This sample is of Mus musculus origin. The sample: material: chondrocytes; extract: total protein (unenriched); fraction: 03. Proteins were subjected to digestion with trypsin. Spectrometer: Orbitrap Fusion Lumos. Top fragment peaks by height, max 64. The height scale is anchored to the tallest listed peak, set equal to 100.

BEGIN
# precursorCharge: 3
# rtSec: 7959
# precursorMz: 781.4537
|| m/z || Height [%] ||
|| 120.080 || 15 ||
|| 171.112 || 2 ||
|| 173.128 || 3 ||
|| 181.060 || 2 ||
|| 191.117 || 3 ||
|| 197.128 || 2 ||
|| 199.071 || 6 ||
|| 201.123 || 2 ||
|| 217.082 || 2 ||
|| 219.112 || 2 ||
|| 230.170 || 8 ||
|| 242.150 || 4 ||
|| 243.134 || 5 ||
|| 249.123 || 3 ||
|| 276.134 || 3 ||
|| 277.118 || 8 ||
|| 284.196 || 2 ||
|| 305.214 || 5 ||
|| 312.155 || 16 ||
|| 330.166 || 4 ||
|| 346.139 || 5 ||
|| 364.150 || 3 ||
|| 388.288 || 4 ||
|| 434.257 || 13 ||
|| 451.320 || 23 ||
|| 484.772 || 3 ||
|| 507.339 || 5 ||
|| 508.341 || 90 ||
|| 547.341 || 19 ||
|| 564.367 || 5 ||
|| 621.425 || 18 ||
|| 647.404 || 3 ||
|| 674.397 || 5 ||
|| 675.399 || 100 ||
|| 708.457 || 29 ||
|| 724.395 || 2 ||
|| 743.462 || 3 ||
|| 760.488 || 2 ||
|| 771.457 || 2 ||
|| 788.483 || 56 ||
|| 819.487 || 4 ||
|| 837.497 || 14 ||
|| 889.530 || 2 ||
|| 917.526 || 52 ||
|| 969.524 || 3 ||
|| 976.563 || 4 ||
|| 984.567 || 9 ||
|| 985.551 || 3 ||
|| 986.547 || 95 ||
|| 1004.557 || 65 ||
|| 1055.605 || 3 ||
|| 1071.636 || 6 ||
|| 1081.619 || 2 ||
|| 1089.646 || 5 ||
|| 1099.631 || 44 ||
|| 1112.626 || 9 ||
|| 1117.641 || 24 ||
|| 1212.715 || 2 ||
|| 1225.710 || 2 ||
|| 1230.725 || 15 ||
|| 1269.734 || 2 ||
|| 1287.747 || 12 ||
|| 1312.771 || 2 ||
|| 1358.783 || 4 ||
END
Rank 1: (tmtpro)-ELQLESLLGAFESLGK(tmtpro)
Assignment confidence: confident, 99%
Modifications: a TMTpro tag on the N-terminus and a TMTpro tag on K16
Formula: C94[13C]14H178N20[15N]4O32
Calculated monoisotopic mass: 2341.3390 Da
Explained intensity: 94%
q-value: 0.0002
Organism: Mus musculus
Neutral mass: 2341.339 Da
Labelled peaks:
451.320,y1
508.341,y2
621.425,y3
708.457,y4
837.497,y5
984.567,y6
1055.605,y7
1112.626,y8
1225.710,y9
434.257,b1
547.341,b2
675.399,b3
788.483,b4
917.526,b5
1004.557,b6
1117.641,b7
1230.725,b8
1287.747,b9
1358.783,b10
819.487,y5-18
771.457,b4-17
986.547,b6-18
1099.631,b7-18
1212.715,b8-18
1269.734,b9-18
647.404,a3
760.488,a4
889.530,a5
976.563,a6
1089.646,a7
171.112,internal-LG
173.128,internal-SL-28
191.117,internal-AF-28
199.071,internal-ES-18
201.123,internal-SL
217.082,internal-ES
219.112,internal-AF
242.150,internal-LQ
243.134,internal-LE
249.123,internal-FE-28
276.134,internal-GAF
277.118,internal-FE
284.196,internal-LLG
312.155,internal-LES-18
330.166,internal-LES
346.139,internal-FES-18
364.150,internal-FES
120.080,Imm-F
305.214,intact tag